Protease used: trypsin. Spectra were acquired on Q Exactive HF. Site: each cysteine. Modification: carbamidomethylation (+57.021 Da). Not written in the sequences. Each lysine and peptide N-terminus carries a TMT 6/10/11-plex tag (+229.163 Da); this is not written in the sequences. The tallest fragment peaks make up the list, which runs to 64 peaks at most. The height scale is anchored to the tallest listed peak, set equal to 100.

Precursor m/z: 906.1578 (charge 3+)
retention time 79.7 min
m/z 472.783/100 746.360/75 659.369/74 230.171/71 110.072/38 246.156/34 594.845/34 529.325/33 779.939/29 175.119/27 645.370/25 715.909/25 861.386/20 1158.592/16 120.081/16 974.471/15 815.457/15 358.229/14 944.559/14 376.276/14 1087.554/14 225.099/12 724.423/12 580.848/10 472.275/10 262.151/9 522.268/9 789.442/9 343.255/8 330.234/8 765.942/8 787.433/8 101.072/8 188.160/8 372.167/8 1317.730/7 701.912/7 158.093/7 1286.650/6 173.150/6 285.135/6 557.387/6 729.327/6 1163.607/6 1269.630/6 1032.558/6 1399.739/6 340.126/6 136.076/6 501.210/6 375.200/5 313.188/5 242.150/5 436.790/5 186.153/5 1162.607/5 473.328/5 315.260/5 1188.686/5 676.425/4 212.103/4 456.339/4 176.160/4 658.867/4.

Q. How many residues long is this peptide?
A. The peptide has 19 residues.

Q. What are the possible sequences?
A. {"QNKDLMELQALIDSHFEAR": "99%"}

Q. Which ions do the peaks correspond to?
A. {"immonium Q": 101.07, "immonium H": 110.07, "immonium F": 120.08, "y_1-NH3": 158.09, "y_1": 175.12, "internal-SH": 225.10, "cleaved tag": 230.17, "internal-LQ": 242.15, "y_2": 246.16, "internal-HF": 285.14, "internal-LQA": 313.19, "a_1": 330.23, "internal-DSH": 340.13, "b_1": 358.23, "internal-SHF": 372.17, "y_3": 375.20, "b_2": 472.28, "b_4^2": 472.78, "internal-SHFE": 501.21, "y_4": 522.27, "b_5^2": 529.33, "b_6^2": 594.85, "b_7^2": 659.37, "b_8^2": 715.91, "y_6-NH3": 729.33, "y_6": 746.36, "b_9^2": 779.94, "b_10^2": 815.46, "y_7": 861.39, "b_4": 944.56, "y_8": 974.47, "y_9": 1087.55, "y_10": 1158.59, "b_6": 1188.69, "y_11-NH3": 1269.63, "y_11": 1286.65, "b_7": 1317.73, "y_12": 1399.74}

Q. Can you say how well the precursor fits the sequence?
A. The expected m/z is 906.1546, making the error +3.5 ppm.